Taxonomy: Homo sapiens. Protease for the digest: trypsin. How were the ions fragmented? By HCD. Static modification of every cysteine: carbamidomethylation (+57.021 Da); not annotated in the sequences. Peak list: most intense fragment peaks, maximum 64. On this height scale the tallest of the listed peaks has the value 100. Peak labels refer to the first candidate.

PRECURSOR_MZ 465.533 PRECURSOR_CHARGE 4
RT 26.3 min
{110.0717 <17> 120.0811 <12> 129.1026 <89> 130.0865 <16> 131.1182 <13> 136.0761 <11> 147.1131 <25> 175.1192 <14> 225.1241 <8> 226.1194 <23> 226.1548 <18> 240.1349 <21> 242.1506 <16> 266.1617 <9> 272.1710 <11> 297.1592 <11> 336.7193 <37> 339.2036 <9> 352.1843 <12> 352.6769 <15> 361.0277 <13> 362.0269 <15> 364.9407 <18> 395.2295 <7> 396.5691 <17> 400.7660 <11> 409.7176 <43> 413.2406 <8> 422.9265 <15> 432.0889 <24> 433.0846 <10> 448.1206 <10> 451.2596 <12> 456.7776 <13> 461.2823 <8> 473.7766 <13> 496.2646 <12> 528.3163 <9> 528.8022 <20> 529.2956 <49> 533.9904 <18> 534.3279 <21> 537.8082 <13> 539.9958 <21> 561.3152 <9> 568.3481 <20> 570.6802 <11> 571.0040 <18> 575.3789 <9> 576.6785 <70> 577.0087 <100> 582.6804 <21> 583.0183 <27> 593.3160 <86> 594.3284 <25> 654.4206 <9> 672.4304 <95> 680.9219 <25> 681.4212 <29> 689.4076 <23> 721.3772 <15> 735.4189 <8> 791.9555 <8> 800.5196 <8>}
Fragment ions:
y6	672.4304
y1-H2O	129.1026
y6++	336.7193
y12++ isotope	681.4212
y15+++ isotope	583.0183
y12++	680.9219
y1	147.1131
internal PKPTHK	689.4076
y15+++	582.6804
y14+++	539.9958
y10++	568.3481
imm(H)	110.0717
b10+++	396.5691
y1-NH3	130.0865
b2	242.1506
y7++	400.7660
internal PKPTH	561.3152
y5	575.3789
y6-H2O	654.4206
internal PTLT	413.2406
precursor-NH3++++	461.2823
b14-NH3++	791.9555
y7	800.5196
b2-NH3	225.1241
Possible identities:
* IQEKPKPTHKPTLTIK (very high, 99%)
Modifications: none; Chemical formula: C85H147N23O23; Calculated monoisotopic mass: 1858.1040 Da; Matched intensity: 40%; Order not shown by the fragments: E3-K4, P5-K6, P7-H9, T12-I15